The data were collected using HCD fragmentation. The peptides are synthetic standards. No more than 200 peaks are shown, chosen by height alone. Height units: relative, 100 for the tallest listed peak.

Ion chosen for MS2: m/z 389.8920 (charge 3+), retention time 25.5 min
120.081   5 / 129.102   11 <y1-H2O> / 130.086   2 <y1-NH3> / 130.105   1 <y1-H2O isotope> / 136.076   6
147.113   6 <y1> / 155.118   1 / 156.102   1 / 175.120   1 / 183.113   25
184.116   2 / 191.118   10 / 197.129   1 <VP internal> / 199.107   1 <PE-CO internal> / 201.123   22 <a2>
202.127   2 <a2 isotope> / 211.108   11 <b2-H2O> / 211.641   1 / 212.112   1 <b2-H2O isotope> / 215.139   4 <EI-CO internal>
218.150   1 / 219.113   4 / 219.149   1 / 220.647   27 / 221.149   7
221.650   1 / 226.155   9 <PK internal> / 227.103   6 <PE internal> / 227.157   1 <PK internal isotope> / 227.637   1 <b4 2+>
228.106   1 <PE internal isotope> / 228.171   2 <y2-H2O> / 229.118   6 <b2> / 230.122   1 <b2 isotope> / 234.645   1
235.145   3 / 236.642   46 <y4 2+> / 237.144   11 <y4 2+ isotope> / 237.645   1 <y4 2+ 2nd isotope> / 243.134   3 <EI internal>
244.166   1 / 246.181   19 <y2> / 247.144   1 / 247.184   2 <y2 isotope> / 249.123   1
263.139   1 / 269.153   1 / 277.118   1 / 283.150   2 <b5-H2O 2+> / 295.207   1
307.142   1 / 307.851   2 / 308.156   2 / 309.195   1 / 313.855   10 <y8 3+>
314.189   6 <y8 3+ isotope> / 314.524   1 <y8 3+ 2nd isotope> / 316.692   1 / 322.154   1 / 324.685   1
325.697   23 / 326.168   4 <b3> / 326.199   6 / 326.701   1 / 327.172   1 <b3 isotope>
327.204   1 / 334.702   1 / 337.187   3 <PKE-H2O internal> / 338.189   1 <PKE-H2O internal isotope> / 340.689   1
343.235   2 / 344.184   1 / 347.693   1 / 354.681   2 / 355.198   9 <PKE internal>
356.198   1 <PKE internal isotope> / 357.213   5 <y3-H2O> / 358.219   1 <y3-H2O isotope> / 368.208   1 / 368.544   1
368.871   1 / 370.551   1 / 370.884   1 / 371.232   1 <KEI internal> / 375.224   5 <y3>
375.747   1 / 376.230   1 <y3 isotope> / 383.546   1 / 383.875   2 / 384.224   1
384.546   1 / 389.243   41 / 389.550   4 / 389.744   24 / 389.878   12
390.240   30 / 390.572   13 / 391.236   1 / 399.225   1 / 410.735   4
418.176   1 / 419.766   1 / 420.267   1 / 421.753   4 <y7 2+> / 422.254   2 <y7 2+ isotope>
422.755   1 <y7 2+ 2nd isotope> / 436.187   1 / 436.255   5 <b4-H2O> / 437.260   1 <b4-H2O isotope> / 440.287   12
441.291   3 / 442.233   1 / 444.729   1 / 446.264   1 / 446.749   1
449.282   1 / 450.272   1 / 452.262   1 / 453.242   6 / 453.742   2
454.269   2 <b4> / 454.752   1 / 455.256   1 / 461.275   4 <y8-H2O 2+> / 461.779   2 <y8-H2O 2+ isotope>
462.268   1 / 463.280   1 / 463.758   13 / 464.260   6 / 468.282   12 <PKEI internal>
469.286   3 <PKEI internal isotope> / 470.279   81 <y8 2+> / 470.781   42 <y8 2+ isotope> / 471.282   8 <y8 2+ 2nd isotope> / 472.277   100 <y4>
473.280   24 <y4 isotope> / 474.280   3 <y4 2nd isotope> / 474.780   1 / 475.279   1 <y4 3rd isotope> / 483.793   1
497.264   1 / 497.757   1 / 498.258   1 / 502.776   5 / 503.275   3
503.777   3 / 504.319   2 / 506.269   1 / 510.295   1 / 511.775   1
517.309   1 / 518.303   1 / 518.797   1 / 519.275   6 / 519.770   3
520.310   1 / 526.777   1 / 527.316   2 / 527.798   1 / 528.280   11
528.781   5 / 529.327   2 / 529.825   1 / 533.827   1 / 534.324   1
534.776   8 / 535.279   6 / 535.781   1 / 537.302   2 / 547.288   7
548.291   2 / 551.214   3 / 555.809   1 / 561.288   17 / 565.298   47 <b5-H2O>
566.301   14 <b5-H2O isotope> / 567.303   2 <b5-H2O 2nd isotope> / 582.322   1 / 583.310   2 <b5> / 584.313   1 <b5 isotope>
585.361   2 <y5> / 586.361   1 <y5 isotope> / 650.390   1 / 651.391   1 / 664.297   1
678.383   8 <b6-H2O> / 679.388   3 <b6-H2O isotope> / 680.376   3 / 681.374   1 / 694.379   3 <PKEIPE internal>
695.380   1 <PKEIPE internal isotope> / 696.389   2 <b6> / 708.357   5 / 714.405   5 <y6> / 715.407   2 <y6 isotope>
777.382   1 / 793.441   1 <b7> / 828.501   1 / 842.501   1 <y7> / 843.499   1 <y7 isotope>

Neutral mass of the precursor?
In daltons, 1166.654, from (m/z − 1.00728) × 3.

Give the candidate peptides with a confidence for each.
EVPKEIPEVK - 99%